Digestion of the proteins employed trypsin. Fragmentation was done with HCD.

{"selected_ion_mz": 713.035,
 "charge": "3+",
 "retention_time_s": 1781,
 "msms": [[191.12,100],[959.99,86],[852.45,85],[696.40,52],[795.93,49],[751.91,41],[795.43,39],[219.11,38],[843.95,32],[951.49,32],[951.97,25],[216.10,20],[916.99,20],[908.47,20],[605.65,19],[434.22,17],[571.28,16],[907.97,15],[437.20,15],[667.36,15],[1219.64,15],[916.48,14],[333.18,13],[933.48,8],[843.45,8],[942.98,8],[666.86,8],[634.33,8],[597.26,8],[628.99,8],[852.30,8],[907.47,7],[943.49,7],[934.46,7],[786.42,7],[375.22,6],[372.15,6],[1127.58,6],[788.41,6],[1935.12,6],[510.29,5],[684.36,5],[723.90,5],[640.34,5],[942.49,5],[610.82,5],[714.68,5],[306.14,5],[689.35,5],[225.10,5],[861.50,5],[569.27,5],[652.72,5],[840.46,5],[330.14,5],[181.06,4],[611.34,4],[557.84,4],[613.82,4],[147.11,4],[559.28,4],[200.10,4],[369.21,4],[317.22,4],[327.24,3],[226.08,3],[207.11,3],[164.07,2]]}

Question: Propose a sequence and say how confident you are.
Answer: AFSQNSGLINHQRIHTGEK, 99%

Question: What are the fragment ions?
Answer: y1 147.11 | y3 333.18 | y4 434.22 | y5 571.28 | y7 840.46 | y10 1219.64 | y11²⁺ 666.86 | y13²⁺ 751.91 | y14²⁺ 795.43 | y16²⁺ 916.48 | y17²⁺ 959.99 | b2 219.11 | b3 306.14 | b15²⁺ 852.45 | y8-NH3 951.49 | y14-H2O²⁺ 786.42 | y15-NH3²⁺ 843.95 | y16-H2O²⁺ 907.47 | y16-NH3²⁺ 907.97 | a2 191.12 | internal SQ 216.10 | internal SQN 330.14 | y14²⁺ 13C 795.93 | y16-NH3²⁺ 13C 908.47 | y16²⁺ 13C 916.99

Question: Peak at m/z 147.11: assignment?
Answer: m/z 147.11 is assigned as y1, that is, the last residue (K), charge 1+.

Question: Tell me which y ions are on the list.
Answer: y1, y3, y4, y5, y7, y10, y11, y13, y14, y16 and y17.

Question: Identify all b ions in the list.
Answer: b2, b3 and b15.